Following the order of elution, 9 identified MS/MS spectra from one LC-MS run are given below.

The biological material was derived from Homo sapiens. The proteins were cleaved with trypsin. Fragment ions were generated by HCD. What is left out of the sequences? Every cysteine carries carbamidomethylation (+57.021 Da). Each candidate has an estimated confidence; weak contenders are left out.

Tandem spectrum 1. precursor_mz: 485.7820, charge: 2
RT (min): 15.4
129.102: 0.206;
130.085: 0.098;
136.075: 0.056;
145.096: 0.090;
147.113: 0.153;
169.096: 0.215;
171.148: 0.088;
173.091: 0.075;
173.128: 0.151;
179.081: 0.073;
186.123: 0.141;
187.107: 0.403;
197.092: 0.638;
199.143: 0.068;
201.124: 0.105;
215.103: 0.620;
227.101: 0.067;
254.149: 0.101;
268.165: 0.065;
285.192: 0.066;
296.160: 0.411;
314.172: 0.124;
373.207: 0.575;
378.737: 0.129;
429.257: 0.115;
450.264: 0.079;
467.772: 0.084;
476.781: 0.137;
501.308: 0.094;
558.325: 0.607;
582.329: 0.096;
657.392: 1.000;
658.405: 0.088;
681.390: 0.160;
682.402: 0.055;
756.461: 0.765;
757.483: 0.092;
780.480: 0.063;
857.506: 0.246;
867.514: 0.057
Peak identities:
- 147.113: y1
- 373.207: y3
- 501.308: y4
- 558.325: y5
- 657.392: y6
- 756.461: y7
- 378.737: y7++
- 857.506: y8
- 429.257: y8++
- 215.103: b2
- 314.172: b3
- 129.102: y1-H2O
- 130.085: y1-NH3
- 197.092: b2-H2O
- 296.160: b3-H2O
- 187.107: a2
- 476.781: precursor-H2O++
- 171.148: int. VV-CO
- 173.128: int. TV-CO
- 186.123: int. GK
- 199.143: int. VV
- 201.124: int. TV
- 227.101: int. PE
- 285.192: int. VGK
Peptide call: [+42.0106]-ATVVGKPEK
Confidence in the match: confident
Other contenders: nothing close

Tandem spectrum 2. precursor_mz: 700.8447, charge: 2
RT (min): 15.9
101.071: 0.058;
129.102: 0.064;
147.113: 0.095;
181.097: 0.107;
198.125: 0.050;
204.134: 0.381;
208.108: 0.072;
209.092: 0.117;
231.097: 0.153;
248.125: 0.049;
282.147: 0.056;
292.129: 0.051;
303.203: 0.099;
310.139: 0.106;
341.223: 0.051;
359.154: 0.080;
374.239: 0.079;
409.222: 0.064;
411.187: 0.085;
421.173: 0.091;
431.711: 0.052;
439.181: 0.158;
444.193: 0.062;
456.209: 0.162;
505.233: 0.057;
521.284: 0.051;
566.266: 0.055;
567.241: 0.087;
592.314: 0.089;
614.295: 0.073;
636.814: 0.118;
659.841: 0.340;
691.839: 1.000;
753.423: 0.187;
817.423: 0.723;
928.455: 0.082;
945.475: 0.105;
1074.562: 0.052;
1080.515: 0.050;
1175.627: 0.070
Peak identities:
- 147.113: y1
- 204.134: y2
- 303.203: y3
- 374.239: y4
- 521.284: y5
- 592.314: y6
- 817.423: y8
- 409.222: y8++
- 945.475: y9
- 636.814: y12++
- 456.209: b4
- 129.102: y1-H2O
- 753.423: y8-CH4SO
- 928.455: y9-NH3
- 208.108: b2-H2O
- 209.092: b2-NH3
- 310.139: b3-NH3
- 439.181: b4-NH3
- 566.266: b5-H2O
- 567.241: b5-NH3
- 101.071: a1
- 198.125: a2
- 691.839: precursor-H2O++
- 231.097: int. TE
- 359.154: int. TEQ
- 444.193: int. PQAM[+15.9949]
- 614.295: int. PQAM[+15.9949]AV
Peptide call: QPTEQPQAM[+15.9949]AVGK
Confidence in the match: confident
Other contenders: nothing close

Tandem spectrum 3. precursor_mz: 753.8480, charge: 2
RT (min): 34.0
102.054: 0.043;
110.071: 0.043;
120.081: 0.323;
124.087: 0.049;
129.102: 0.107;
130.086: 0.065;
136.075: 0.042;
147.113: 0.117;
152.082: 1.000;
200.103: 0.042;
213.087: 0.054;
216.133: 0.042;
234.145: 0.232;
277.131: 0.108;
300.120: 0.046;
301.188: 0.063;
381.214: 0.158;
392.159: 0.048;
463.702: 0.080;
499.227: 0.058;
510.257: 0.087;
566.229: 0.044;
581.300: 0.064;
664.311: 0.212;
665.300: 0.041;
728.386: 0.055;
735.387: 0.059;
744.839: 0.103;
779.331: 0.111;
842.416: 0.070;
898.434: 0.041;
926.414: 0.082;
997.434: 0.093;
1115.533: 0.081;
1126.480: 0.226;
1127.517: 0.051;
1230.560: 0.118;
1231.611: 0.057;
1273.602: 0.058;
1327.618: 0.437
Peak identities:
- 147.113: y1
- 234.145: y2
- 381.214: y3
- 510.257: y4
- 581.300: y5
- 842.416: y7
- 1115.533: y10
- 1230.560: y11
- 1327.618: y12
- 664.311: y12++
- 277.131: b2
- 392.159: b3
- 566.229: b5
- 665.300: b6
- 779.331: b7
- 926.414: b8
- 463.702: b8++
- 997.434: b9
- 499.227: b9++
- 1126.480: b10
- 129.102: y1-H2O
- 130.086: y1-NH3
- 216.133: y2-H2O
- 152.082: a1
- 744.839: precursor-H2O++
- 213.087: int. PD
- 300.120: int. PDS
- 102.054: Imm-E
- 110.071: Imm-H
- 120.081: Imm-F
Peptide call: [+42.0106]-HPDSSVNFAEFSK
Confidence in the match: confident
Other contenders: nothing close

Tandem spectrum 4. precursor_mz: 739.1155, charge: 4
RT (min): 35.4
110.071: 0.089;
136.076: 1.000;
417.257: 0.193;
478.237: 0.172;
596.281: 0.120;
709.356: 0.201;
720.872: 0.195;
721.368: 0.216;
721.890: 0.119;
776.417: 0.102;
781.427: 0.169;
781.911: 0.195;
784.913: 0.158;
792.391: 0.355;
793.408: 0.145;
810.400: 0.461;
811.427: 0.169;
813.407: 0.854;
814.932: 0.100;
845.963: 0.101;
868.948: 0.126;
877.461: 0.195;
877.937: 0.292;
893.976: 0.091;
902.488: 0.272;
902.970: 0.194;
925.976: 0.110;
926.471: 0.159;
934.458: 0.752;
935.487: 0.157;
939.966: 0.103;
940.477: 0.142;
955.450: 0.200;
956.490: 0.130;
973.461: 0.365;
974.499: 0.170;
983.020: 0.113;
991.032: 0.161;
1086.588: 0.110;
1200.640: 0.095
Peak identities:
- 417.257: y3
- 792.391: y6
- 720.872: y11++
- 813.407: y13++
- 934.458: y15++
- 709.356: b6
- 810.400: b7
- 973.461: b8
- 955.450: b8-H2O
- 478.237: b8-H2O++
- 110.071: Imm-H
- 136.076: Imm-Y
- 721.368: y11++ 13C
Peptide call: LHDETLTYLNQGQSYEIRM[+15.9949]LDNRK
Confidence in the match: fairly confident
Other contenders: nothing close

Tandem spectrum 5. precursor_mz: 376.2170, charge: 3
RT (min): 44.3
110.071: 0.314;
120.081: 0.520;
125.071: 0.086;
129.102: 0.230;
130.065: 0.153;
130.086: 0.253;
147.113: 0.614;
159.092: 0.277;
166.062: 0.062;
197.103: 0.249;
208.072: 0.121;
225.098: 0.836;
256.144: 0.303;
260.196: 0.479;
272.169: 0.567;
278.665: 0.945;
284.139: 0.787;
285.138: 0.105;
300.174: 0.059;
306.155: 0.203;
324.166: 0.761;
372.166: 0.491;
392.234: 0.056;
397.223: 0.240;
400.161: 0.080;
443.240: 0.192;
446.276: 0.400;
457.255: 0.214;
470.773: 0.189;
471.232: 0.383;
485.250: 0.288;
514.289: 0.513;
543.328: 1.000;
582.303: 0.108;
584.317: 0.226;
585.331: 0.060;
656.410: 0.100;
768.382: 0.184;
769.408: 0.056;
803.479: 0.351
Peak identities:
- 147.113: y1
- 260.196: y2
- 446.276: y3
- 543.328: y4
- 272.169: y4++
- 656.410: y5
- 803.479: y6
- 470.773: y7++
- 514.289: y8++
- 324.166: b3
- 471.232: b4
- 584.317: b5
- 129.102: y1-H2O
- 130.086: y1-NH3
- 306.155: b3-H2O
- 443.240: a4
- 197.103: int. SH-CO
- 225.098: int. SH
- 256.144: int. PW-CO
- 284.139: int. PW
- 372.166: int. SHF
- 397.223: int. LPW
- 485.250: int. SHFL
- 110.071: Imm-H
- 120.081: Imm-F
- 159.092: Imm-W
Peptide call: VSHFLPWIK
Confidence in the match: confident
Other contenders: nothing close

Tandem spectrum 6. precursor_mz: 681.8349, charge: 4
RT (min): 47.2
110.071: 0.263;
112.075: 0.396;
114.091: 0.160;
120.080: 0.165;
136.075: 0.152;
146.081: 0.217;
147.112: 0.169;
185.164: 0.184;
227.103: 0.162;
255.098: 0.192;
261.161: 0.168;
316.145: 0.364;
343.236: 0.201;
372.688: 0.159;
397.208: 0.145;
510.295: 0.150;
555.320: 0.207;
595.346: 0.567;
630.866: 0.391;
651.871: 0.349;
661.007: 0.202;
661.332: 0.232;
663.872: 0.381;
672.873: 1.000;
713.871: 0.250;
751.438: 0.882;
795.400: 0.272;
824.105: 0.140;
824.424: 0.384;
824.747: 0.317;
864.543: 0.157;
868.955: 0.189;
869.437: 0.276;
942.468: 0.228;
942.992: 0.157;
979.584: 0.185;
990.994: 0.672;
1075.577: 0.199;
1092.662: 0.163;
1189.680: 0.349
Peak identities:
- 147.112: y1
- 713.871: y13++
- 795.400: y14++
- 942.468: y16++
- 990.994: y17++
- 661.007: y17+++
- 255.098: b2
- 316.145: b6++
- 372.688: b7++
- 112.075: a1
- 227.103: a2
- 110.071: Imm-H
- 120.080: Imm-F
- 136.075: Imm-Y
Peptide call: [+42.0106]-PDPAAHLPFFYGSISRAEAEEHLK
Confidence in the match: fairly confident
Other contenders: nothing close

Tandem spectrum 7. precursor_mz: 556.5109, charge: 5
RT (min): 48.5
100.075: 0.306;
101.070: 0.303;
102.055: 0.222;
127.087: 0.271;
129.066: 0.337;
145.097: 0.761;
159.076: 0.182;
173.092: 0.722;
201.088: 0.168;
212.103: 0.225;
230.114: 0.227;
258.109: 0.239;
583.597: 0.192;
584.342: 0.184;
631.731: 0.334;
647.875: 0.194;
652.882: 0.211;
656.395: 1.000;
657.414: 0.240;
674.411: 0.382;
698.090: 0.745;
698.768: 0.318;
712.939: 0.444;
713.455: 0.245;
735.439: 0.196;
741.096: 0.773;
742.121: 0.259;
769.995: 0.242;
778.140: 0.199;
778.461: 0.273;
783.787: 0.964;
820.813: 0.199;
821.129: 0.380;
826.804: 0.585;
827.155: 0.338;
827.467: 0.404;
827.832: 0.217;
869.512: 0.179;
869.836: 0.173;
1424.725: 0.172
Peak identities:
- 656.395: y11++
- 712.939: y12++
- 631.731: y16+++
- 674.411: y17+++
- 698.090: y18+++
- 741.096: y19+++
- 783.787: y20+++
- 826.804: y21+++
- 173.092: b2
- 230.114: b3
- 647.875: y11-NH3++
- 212.103: b3-H2O
- 145.097: a2
- 129.066: int. GA
- 159.076: int. TG
- 201.088: int. AE
- 258.109: int. EQ
- 101.070: Imm-Q
- 102.055: Imm-E
Peptide call: ATGAEQEAQRAQLLGLIQRVVRENK
Confidence in the match: fairly confident
Other contenders: nothing close

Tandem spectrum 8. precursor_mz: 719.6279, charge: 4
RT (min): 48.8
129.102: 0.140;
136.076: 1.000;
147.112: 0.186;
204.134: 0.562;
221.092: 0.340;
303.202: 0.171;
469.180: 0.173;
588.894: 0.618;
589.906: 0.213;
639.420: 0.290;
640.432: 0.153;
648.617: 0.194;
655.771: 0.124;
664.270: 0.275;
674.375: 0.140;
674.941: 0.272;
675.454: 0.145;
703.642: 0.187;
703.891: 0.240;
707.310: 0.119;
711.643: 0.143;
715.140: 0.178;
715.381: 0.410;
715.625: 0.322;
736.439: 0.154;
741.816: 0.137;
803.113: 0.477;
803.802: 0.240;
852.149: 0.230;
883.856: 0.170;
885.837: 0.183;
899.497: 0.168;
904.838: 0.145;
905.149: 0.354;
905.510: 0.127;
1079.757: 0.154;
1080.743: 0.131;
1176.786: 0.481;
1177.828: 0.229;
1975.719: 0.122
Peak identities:
- 147.112: y1
- 204.134: y2
- 303.202: y3
- 1176.786: y11
- 588.894: y11++
- 639.420: y12++
- 674.941: y13++
- 803.113: y23+++
- 221.092: b2
- 469.180: b4
- 664.270: b12++
- 129.102: y1-H2O
- 715.140: precursor-H2O++++
- 715.381: precursor-NH3++++
- 136.076: Imm-Y
Peptide call: YGTM[+15.9949]AEGRSEDNLSATPPALRIILVGK
Confidence in the match: fairly confident
Other contenders: nothing close

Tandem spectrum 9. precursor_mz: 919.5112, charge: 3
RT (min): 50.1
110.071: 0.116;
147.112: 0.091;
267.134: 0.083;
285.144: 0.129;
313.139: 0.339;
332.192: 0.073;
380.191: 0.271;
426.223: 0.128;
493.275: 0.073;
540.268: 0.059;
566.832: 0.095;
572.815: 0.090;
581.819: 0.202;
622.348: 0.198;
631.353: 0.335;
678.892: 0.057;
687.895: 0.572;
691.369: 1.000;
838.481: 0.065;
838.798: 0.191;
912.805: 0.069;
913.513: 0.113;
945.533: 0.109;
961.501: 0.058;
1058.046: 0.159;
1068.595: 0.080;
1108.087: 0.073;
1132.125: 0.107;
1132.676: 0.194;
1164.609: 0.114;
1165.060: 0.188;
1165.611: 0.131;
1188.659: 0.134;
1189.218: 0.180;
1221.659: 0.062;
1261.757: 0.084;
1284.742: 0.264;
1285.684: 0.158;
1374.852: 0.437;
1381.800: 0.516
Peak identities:
- 147.112: y1
- 332.192: y3
- 691.369: y13++
- 1132.125: y21++
- 1188.659: y22++
- 380.191: b3
- 493.275: b4
- 581.819: b10++
- 631.353: b11++
- 687.895: b12++
- 572.815: b10-H2O++
- 622.348: b11-H2O++
- 678.892: b12-H2O++
- 110.071: Imm-H
Peptide call: ELHIQGNRLTVLPPELGNLDLTGQK with an M+1 precursor
Confidence in the match: fairly confident
Other contenders: nothing close